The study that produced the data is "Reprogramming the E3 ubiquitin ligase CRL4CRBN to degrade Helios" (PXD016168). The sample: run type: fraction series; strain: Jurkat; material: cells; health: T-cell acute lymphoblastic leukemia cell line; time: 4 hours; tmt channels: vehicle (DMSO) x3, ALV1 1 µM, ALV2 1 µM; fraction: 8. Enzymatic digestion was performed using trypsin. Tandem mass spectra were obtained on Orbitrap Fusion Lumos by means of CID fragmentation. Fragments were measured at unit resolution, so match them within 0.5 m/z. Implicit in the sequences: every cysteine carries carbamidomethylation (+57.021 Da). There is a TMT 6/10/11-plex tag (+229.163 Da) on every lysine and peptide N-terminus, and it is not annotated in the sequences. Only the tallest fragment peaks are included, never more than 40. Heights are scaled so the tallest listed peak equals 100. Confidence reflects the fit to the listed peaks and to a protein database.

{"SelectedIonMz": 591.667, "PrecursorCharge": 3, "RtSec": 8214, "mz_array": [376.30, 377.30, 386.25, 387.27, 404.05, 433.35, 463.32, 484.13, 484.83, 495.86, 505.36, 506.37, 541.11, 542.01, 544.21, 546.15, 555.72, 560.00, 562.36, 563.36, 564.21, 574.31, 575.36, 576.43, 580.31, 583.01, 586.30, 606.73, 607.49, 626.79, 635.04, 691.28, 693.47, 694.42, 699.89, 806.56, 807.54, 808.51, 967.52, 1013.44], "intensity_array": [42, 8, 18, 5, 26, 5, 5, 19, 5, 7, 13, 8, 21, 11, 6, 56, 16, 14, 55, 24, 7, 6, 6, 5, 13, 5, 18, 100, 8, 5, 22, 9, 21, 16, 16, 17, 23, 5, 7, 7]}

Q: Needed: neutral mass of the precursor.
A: It comes to 1771.979 Da, via (m/z − 1.00728) × 3.

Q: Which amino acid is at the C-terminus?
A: Residue: lysine (K).

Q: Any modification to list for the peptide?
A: Modifications to report: none.

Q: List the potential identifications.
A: GVPPLLCNMGEK
Assignment confidence: 99%
Runners-up: none found

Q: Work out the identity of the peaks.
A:
m/z 376.30: y1
m/z 377.30: y1 M+1
m/z 386.25: b2
m/z 387.27: b2 M+1
m/z 404.05: b6++
m/z 484.13: b7++ or y6++
m/z 505.36: y2
m/z 541.11: b8++ or y7++
m/z 562.36: y3
m/z 563.36: y3 M+1
m/z 580.31: b4
m/z 606.73: b9++
m/z 635.04: b10++
m/z 693.47: b5 or y4
m/z 806.56: b6
m/z 807.54: y5
m/z 808.51: y5 M+1
m/z 967.52: y6